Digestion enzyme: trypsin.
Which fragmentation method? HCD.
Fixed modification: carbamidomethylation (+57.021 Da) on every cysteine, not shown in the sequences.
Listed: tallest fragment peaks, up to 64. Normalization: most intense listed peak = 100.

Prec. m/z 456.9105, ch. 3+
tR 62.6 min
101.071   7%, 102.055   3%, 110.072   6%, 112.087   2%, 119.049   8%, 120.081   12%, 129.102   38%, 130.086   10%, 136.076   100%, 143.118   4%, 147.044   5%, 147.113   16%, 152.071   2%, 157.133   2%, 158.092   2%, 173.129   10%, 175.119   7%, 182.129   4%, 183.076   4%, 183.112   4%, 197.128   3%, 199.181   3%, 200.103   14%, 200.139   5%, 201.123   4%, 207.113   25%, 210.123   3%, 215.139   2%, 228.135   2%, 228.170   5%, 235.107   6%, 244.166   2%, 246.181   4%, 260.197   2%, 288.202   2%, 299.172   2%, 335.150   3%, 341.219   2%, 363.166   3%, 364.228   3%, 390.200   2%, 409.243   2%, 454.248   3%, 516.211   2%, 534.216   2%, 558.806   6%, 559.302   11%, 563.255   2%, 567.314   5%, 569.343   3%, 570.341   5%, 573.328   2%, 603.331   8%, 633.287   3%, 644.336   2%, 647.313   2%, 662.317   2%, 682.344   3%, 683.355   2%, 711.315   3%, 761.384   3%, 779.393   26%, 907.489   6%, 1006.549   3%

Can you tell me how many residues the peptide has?
Residue count: 12.

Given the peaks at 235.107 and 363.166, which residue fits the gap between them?
The spacing comes out at 128.059. That corresponds to glutamine (Q), residue mass 128.059.

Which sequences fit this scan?
#1 YAQVKPDGTYVK 99%

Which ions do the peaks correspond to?
147.11 y1; 246.18 y2; 409.24 y3; 567.31 y5; 682.34 y6; 779.39 y7; 390.20 y7++; 907.49 y8; 454.25 y8++; 1006.55 y9; 603.33 y11++; 235.11 b2; 363.17 b3; 129.10 y1-H2O; 130.09 y1-NH3; 228.17 y2-H2O; 761.38 y7-H2O; 558.81 y10-H2O++; 559.30 y10-NH3++; 207.11 a2; 200.10 AQ internal; 200.14 QV-CO internal; 228.14 QV internal; 299.17 AQV internal; 534.22 PDGTY internal; 633.29 PDGTYV internal; 101.07 imm. Q; 136.08 imm. Y

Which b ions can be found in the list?
b2 and b3.

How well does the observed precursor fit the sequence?
Theoretical m/z = 456.9101, thus error = +0.8 ppm.